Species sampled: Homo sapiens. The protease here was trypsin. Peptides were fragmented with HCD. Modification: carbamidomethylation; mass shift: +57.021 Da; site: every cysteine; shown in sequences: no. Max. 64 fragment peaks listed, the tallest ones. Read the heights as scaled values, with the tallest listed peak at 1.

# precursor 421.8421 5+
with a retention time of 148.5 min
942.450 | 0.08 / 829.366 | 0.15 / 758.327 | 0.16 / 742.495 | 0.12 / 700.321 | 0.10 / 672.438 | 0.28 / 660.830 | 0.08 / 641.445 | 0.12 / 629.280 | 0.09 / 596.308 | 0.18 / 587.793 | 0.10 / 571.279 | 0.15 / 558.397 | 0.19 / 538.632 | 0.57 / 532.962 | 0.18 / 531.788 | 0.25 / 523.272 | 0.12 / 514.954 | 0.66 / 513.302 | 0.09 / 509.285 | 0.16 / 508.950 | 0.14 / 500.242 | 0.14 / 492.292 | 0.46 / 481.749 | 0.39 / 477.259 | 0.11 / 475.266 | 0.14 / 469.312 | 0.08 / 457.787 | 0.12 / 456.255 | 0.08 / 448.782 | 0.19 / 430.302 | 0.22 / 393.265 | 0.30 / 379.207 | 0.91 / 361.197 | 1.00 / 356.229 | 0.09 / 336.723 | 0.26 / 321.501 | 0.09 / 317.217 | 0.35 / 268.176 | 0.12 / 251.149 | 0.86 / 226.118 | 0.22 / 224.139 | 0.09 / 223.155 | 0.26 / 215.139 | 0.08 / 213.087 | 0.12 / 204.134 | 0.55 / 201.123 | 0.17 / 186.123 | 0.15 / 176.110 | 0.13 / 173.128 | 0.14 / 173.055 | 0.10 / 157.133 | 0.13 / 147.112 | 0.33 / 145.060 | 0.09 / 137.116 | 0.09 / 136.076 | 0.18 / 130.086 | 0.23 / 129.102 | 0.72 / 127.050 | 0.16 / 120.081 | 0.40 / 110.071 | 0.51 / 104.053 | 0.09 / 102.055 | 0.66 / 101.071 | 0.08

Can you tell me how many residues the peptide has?
Number of residues: 18.

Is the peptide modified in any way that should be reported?
Yes (deamidation on N8).

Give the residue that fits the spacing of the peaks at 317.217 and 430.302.
The interval measures 113.085 and matches leucine or isoleucine (L/I), residue mass 113.084.

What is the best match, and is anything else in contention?
HLQLAIRN[Deamidated]DEELNKLLGK
Posterior probability: 0.99

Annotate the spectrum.
361.197 -> b3-H2O, 379.207 -> b3, 251.149 -> b2, 129.102 -> y1-H2O, 102.055 -> imm. E, 514.954 -> y13(3+), 538.632 -> y14(3+), 204.134 -> y2, 110.071 -> imm. H, 492.292 -> b4, 317.217 -> y3, 147.112 -> y1, 393.265 -> y7(2+), 672.438 -> y6, 223.155 -> a2, 336.723 -> y6(2+), 531.788 -> b9(2+), 130.086 -> y1-NH3, 430.302 -> y4, 448.782 -> y8-H2O(2+), 558.397 -> y5, 596.308 -> b10(2+), 186.123 -> y2-H2O, 500.242 -> int(IRN[Deamidated]D), 475.266 -> b4-NH3, 457.787 -> y8(2+), 523.272 -> b9-NH3(2+), 477.259 -> y12(3+), 587.793 -> b10-NH3(2+), 513.302 -> y9-H2O(2+), 356.229 -> int(LNK), 469.312 -> int(LNKL), 101.071 -> imm. Q, 456.255 -> int(AIRN[Deamidated]), 660.830 -> b11(2+)

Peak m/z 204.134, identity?
The identity of the m/z 204.134 peak is y2: the last 2 residues (GK), charge 1+.

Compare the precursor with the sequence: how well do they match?
The m/z calculates to 421.8401, so the error is +4.8 ppm.